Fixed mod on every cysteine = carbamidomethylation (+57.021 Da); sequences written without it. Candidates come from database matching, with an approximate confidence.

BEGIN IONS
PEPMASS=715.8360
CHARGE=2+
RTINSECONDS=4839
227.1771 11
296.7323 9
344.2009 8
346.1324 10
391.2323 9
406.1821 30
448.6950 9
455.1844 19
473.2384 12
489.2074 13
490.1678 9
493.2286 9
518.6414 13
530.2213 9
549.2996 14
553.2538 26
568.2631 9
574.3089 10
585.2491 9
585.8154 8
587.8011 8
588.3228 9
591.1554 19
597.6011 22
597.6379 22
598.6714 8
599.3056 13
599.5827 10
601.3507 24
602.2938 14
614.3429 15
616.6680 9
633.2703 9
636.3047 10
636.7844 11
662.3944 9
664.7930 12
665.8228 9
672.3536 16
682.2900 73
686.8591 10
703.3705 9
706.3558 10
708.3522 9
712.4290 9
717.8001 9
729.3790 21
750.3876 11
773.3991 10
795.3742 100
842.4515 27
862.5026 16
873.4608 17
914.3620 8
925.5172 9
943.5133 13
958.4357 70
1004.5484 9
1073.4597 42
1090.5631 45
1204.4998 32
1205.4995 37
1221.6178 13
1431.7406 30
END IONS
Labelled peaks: 406.1821 -> y3 | 473.2384 -> b4 | 553.2538 -> y4 | 636.3047 -> b5 | 682.2900 -> y5 | 795.3742 -> y6 | 958.4357 -> y7 | 1073.4597 -> y8 | 1204.4998 -> y9 | 1205.4995 -> y9 isotope
Proposed peptide: LLMDYLEFCAR
Conf.: very strong
Mods: only the fixed ones; Error: -11.1 ppm; Explained intensity: 38%; Bond coverage: 7 of 10; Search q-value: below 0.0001; Precursor neutral mass: 1429.657 Da

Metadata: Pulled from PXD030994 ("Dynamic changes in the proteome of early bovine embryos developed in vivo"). Species of origin: Bos taurus. Recorded for this sample: strain: Holstein (donor dams); material: pooled embryos; setting: developed in vivo; time: 8-12 cell stage. The proteins were cleaved with trypsin. What were the spectra measured on? timsTOF Pro.